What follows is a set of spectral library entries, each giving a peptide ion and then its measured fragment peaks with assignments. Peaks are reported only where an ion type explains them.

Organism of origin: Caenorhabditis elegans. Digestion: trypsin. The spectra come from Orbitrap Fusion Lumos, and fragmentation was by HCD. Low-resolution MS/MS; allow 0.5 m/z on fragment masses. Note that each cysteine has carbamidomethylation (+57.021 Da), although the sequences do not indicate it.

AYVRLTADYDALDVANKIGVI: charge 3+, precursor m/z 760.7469
584.8 46 b10^2
620.6 31 b11^2
643.5 25 y6
704.4 20 b6
714.4 47 y7
734.4 34 b13^2
783.8 19 b14^2
890.4 41 b8
891.4 19 b8 isotope
928.5 43 y9
931.6 22 b17-18^2
997.0 25 b18^2
1025.8 100 b19^2
1053.4 22 b9
1075.1 23 b20^2
1168.6 48 b10
1239.6 65 b11
1352.8 27 b12
1353.9 20 b12 isotope
Assignment confidence: confident, 99%

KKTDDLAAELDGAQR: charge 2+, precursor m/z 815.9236
240.2 8 b2-17
257.2 31 b2
303.2 3 y2
358.3 4 b3
431.3 82 y4
473.3 18 b4
546.3 11 y5
570.4 10 b5-18
588.4 25 b5
659.4 27 y6
673.4 4 a6
683.3 5 b6-18
701.4 33 b6
752.0 77 y14^2
772.5 31 b7
788.4 20 y7
807.1 93 precursor-18^2
843.4 15 b8
859.4 41 y8
930.5 61 y9
972.5 9 b9
1043.5 48 y10
1085.5 9 b10
1158.5 27 y11
1200.6 35 b11
1273.5 21 y12
1328.6 4 b13
1356.5 6 y13-18
1357.5 4 y13-18 isotope
1374.8 100 y13
Assignment confidence: confident, 99%

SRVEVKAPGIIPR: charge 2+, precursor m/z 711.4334
226.1 54 b2-18
385.2 59 y3
472.3 39 b4
555.4 51 y5
667.9 68 y12^2
699.2 40 b6
702.2 100 precursor-18^2
770.4 45 b7
1178.7 73 y11
Assignment confidence: probable, 95%